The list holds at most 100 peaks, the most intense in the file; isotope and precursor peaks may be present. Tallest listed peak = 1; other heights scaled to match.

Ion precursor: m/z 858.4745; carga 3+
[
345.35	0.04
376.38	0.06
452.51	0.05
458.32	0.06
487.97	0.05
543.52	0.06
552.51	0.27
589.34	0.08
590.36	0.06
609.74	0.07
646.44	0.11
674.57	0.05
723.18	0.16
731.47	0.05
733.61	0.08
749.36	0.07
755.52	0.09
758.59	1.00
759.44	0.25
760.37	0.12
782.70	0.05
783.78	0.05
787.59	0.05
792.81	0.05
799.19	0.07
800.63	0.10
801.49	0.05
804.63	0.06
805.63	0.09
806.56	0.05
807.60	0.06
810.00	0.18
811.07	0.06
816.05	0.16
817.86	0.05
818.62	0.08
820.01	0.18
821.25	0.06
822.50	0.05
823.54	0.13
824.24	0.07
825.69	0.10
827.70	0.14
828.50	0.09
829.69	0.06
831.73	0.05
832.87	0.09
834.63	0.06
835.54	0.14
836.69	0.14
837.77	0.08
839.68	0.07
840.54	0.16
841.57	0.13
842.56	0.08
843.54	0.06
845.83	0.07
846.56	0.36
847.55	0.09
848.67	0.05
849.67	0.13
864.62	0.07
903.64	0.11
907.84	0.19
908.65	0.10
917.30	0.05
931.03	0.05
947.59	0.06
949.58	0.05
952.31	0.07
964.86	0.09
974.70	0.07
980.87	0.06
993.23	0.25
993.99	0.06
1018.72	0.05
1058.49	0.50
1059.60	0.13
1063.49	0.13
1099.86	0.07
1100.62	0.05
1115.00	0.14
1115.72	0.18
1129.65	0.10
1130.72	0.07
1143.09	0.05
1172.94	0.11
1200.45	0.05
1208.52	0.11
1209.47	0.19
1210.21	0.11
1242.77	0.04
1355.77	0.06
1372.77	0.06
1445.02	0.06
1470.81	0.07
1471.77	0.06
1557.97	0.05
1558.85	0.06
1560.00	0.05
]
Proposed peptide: [+229.1629]-DLMGLSPDAPEDEAGIK[+229.1629]K[+229.1629], 0.98
Theoretical neutral mass: 2572.4027 Da
Precursor mass error: -0.4 ppm
Share of listed intensity explained: 43%
Bond coverage: 15 of 17
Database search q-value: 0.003
Protein: Acyl-protein thioesterase 2 (LYPLA2, O95372)
Protein positions: 77-94
Measured neutral mass: 2572.402 Da
Termini: one end was not made by the enzyme
Residues the ladder does not order: S6-P7, P10-E11
What each peak is: 345.35 -> b1, 376.38 -> y1, 458.32 -> b2, 552.51 -> y6^2, 589.34 -> b3, 646.44 -> b4, 723.18 -> y9^2, 733.61 -> y2, 758.59 -> y10^2, 800.63 -> b13^2, 816.05 -> y11^2, 846.56 -> y3, 847.55 -> y3 M+1, 903.64 -> y4, 907.84 -> y13^2, 964.86 -> y14^2, 974.70 -> y5, 993.23 -> y15^2, 1058.49 -> b8 or y16^2, 1115.00 -> y17^2, 1129.65 -> b9, 1130.72 -> b9 M+1, 1208.52 -> b10-H2O, 1355.77 -> b11, 1445.02 -> y9, 1470.81 -> b12, 1471.77 -> b12 M+1

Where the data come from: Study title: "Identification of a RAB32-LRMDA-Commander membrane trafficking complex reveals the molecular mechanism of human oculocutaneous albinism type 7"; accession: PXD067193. The sample originates from Homo sapiens. The sample: material: GFP-trap pulldown from cultured cells; treatment: GFP-trap pull-down; method: TMT 10plex, high-pH fractionated, SPS-MS3, Proteome Discoverer result file. Protease: trypsin. The technique used to fragment the peptides was CID. Fragment m/z values are accurate only to about 0.5.